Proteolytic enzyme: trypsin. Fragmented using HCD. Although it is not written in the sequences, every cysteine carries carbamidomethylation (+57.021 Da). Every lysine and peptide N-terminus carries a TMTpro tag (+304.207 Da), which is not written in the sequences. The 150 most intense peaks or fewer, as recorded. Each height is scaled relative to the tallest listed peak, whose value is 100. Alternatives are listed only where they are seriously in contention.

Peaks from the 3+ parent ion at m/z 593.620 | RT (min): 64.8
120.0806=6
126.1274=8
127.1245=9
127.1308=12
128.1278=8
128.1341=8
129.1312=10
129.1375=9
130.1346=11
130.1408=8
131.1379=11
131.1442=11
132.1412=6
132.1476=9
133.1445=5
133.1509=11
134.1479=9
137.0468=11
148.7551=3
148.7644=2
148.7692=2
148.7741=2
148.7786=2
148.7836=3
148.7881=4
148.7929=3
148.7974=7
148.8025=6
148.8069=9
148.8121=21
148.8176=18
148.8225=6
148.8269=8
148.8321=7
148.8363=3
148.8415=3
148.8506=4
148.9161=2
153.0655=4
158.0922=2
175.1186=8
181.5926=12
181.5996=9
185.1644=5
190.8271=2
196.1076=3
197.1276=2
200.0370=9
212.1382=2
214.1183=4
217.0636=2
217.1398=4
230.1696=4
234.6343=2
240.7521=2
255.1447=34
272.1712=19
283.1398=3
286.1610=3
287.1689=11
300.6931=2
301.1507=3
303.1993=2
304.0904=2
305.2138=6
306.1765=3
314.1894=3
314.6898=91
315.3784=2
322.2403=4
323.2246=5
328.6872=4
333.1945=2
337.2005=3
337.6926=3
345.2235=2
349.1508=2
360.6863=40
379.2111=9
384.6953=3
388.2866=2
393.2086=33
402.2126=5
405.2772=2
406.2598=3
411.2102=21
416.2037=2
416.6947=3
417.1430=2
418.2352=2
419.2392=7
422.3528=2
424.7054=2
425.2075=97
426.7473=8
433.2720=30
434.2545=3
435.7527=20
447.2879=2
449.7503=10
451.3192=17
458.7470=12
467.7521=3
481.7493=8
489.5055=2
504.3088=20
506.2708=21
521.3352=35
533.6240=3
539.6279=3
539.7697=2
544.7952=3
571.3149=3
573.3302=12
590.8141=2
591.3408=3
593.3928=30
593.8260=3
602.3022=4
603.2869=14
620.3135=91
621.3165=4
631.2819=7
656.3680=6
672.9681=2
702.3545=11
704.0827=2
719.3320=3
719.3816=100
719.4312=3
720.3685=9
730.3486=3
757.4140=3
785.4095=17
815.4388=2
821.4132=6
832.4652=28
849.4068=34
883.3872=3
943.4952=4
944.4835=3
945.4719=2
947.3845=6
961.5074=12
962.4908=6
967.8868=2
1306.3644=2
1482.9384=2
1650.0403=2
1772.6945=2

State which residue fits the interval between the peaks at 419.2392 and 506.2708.
The gap amounts to 87.0316; the matching residue is serine (S) at residue mass 87.0320.

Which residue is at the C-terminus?
It is arginine (R).

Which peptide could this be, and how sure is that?
QAS(+79.97)M(+15.99)ELVNSFPR
Confidence: 99%
Other possibilities: nothing close

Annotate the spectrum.
y1 = 175.1186 | y2 = 272.1712 | y3 = 419.2392 | y4 = 506.2708 | y5 = 620.3135 | y6 = 719.3816 | y7 = 832.4652 | y8 = 961.5074 | b1 = 433.2720 | b2 = 504.3088 | b5 = 947.3845 | y1-17 = 158.0922 | y2-17 = 255.1447 | y3-17 = 402.2126 | y5-18 = 602.3022 | y5-17 = 603.2869 | y6-17 = 702.3545 | y7-17 = 815.4388 | y8-18 = 943.4952 | y8-17 = 944.4835 | b3-98 = 573.3302 | b4-98 = 720.3685 | b5-98 = 849.4068 | b5-64 = 883.3872 | b6-98 = 962.4908 | a1 = 405.2772 | internal VN = 214.1183 | internal VNS-18 = 283.1398 | internal VNS = 301.1507 | internal NSF = 349.1508 | imm. F = 120.0806 | cleaved tag = 305.2138 | tag reporter = 126.1274 | tag reporter = 127.1245 | tag reporter = 127.1308 | tag reporter = 128.1278 | tag reporter = 128.1341 | tag reporter = 129.1312 | tag reporter = 129.1375 | tag reporter = 130.1346 | tag reporter = 130.1408 | tag reporter = 131.1379 | tag reporter = 131.1442 | tag reporter = 132.1412 | tag reporter = 132.1476 | tag reporter = 133.1445 | tag reporter = 133.1509 | tag reporter = 134.1479 | y5 13C = 621.3165

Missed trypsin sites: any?
The peptide contains none.